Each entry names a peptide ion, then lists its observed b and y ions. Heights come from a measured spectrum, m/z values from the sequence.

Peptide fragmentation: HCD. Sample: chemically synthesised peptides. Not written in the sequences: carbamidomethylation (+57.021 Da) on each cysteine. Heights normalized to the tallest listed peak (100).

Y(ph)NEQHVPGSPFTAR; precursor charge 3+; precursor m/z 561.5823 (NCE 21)
296.17		100 [y5++]
339.68		5 [y6++]
347.20		3 [y3+]
358.08		7 [b2+]
416.72		64 [y8++]
426.16		18 [b6++]
474.68		4 [b7++]
494.27		5 [y4+]
503.19		6 [b8++]
534.78		4 [y10++]
546.71		34 [b9++]
591.32		70 [y5+]
663.33		21 [y12++]
720.35		7 [y13++]
735.38		15 [y7+]
752.24		15 [b5+]
832.43		29 [y8+]
851.31		43 [b6+]
1005.38		4 [b8+]
1092.41		19 [b9+]

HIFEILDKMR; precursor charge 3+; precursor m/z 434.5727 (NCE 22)
175.12		10 [y1+]
217.63		14 [y3++]
251.15		38 [b2+]
275.14		14 [y4++]
306.16		14 [y2+]
331.69		33 [y5++]
388.23		52 [y6++]
398.22		5 [b3+]
526.28		95 [y8++]
527.26		90 [b4+]
549.28		100 [y4+]
582.83		62 [y9++]
640.35		76 [b5+]
662.37		43 [y5+]
753.43		5 [b6+]
775.45		10 [y6+]
868.46		10 [b7+]

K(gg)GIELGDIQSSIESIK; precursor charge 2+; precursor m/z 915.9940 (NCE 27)
147.11		13 [y1+]
260.20		11 [y2+]
300.17		21 [b2+]
347.23		21 [y3+]
413.25		84 [b3+]
476.27		18 [y4+]
542.29		52 [b4+]
589.36		9 [y5+]
655.38		60 [b5+]
676.39		15 [y6+]
712.40		11 [b6+]
763.42		25 [y7+]
786.40		8 [b14++]
827.43		18 [b7+]
891.48		26 [y8+]
940.51		18 [b8+]
1004.56		26 [y9+]
1068.57		10 [b9+]
1119.59		16 [y10+]
1176.61		100 [y11+]
1289.69		56 [y12+]
1418.74		49 [y13+]
1484.76		8 [b13+]
1531.82		14 [y14+]
1588.84		11 [y15+]

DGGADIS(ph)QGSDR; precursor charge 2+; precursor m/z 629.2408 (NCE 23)
173.06		5 [b2+]
175.12		7 [y1+]
230.08		36 [b3+]
290.15		7 [y2+]
301.11		45 [b4+]
377.18		6 [y3+]
416.14		47 [b5+]
421.67		2 [y7++]
434.20		30 [y4+]
479.19		5 [y8++]
514.71		15 [y9++]
529.23		36 [b6+]
543.22		25 [y10++]
562.26		18 [y5+]
729.26		100 [y6+]
824.28		3 [b8+]
842.34		32 [y7+]
957.37		56 [y8+]
1028.40		8 [y9+]
1083.36		3 [b11+]
1085.43		4 [y10+]